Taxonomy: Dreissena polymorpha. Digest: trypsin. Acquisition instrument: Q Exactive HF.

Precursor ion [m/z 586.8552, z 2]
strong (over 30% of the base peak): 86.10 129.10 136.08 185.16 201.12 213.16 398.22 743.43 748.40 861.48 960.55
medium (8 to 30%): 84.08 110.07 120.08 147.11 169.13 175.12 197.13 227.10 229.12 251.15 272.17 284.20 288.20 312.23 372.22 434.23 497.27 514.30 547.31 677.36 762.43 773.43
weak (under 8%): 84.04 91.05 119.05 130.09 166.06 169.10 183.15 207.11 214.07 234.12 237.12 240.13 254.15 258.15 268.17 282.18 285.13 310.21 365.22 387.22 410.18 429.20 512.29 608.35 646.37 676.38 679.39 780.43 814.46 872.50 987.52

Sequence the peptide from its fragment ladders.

Precursor at m/z 586.8552 and 2+, hence neutral mass 1171.696 Da.

The y series is read from the C-terminus and starts from water plus a proton (19.018):
y1 175.12: +156.10 = R
y2 288.20: +113.08 = L/I
y4 514.30: +226.10 = a gap that could be E + P
y5 677.36: +163.06 = Y
y6 748.40: +71.04 = A
y7 861.48: +113.08 = L/I
y8 960.55: +99.07 = V
What is left from the last y ion to MH+: 212.15 = a gap that could be L/I + V

Series: b; read from: N-terminus; start: a proton (1.007):
b2 213.16: +212.15 = a gap that could be L/I + V
b3 312.23: +99.07 = V

Putting the steps together: [gap 212.15]VLAY[gap 226.10]LR. This is not a full sequence. Leu and Ile weigh the same, so both are written L.

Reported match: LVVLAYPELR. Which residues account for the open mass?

212.15 = LV (calculated 212.152)
226.10 = PE (calculated 226.095)
Total: 1171.696 Da calculated, 1171.696 Da from the precursor.

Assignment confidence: secure, 99%
Fragment annotation: 84.04 is imm E-18, 86.10 is imm L/I, 136.08 is imm Y, 175.12 is y(1), 185.16 is a(2), 213.16 is b(2), 227.10 is int(PE), 284.20 is int(VLA), 288.20 is y(2), 312.23 is b(3), 497.27 is y(4)-17, 514.30 is y(4), 677.36 is y(5), 748.40 is y(6), 861.48 is y(7), 960.55 is y(8)
Probable co-eluting peptide: IHFPLATYAPVISAEK (3+), giving 147.11 is y(1), 251.15 is b(2), 398.22 is b(3), 434.23 is y(4), 608.35 is b(5), 679.39 is b(6), 743.43 is y(7)